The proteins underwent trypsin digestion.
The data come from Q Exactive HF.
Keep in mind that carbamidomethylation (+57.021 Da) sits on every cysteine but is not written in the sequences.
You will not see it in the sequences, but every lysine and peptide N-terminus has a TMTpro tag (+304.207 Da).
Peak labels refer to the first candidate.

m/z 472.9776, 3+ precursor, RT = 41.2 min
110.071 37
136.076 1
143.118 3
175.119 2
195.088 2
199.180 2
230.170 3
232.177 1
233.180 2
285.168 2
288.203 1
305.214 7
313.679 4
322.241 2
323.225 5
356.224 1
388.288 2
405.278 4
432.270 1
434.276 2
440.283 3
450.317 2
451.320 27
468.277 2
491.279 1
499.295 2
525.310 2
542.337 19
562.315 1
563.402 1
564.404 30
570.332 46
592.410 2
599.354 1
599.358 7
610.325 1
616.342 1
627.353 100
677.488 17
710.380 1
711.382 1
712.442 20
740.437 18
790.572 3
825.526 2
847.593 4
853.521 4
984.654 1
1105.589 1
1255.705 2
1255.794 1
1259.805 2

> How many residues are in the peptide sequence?
Residues: 7.

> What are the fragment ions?
y_1 451.320; y_2 564.404; y_3 677.488; y_4 790.572; y_5 847.593; y_6 984.654; b_2 570.332; b_3 627.353; b_4 740.437; b_5 853.521; b_3-NH3 610.325; a_1 405.278; a_2 542.337; a_3 599.358; a_4 712.442; a_5 825.526; int(HG) 195.088; immonium H 110.071; whole tag 305.214

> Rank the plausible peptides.
QHGIILK
Est. probability: 99%

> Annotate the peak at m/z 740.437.
Ion: b_4. m/z: 740.437. Corresponds to the first 4 residues (QHGI), charge 1+.

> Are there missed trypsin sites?
Zero missed sites.